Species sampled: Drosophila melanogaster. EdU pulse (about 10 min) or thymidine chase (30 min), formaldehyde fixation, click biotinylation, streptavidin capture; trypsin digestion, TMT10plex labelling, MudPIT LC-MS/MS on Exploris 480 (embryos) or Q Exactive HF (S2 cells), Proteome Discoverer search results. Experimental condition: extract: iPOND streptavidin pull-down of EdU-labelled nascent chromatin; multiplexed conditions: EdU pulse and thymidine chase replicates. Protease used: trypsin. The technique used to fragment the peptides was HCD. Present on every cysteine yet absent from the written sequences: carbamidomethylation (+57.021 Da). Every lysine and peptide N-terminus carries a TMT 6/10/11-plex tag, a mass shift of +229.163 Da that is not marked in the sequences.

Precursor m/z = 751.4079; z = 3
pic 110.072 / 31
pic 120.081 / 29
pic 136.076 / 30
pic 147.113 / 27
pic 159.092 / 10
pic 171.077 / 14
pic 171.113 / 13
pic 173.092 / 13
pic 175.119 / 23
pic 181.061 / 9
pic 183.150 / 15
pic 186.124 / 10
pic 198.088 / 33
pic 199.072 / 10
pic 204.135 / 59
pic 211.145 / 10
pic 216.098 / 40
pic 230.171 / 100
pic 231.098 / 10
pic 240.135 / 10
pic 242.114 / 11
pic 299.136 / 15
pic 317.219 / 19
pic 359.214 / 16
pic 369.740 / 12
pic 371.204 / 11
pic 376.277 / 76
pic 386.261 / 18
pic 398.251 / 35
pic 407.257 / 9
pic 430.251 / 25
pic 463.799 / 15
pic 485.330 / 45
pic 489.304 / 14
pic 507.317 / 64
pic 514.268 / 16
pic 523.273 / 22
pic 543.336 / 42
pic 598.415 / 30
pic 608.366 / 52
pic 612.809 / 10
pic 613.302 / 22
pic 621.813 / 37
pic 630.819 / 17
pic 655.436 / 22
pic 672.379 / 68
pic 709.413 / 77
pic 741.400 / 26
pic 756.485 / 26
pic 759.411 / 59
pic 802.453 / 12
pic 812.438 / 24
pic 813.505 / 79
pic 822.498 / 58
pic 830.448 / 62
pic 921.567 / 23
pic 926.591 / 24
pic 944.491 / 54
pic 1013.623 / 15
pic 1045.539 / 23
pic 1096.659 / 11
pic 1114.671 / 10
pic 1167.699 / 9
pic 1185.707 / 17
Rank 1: EALESANTNTAVLTTMK (0.90)
Modified residues: only the fixed ones | Error: -5.2 ppm | Share of listed intensity explained: 53% | Bond coverage: 14 of 16 | Neutral mass: 2251.202 Da
Assignments:
| m/z | ion |
|---|---|
| 171.11 | int(AV) |
| 173.09 | int(TA) |
| 198.09 | int(NT-H2O) |
| 216.10 | int(NT) |
| 230.17 | whole tag |
| 359.21 | b1 |
| 376.28 | y1 |
| 430.25 | b2 |
| 489.30 | y2-H2O |
| 507.32 | y2 |
| 543.34 | b3 |
| 608.37 | y3 |
| 672.38 | b4 |
| 709.41 | y4 |
| 741.40 | b5-H2O |
| 759.41 | b5 |
| 802.45 | a6 |
| 812.44 | b6-H2O |
| 822.50 | y5 |
| 830.45 | b6 |
| 921.57 | y6 |
| 944.49 | b7 |
| 1045.54 | b8 |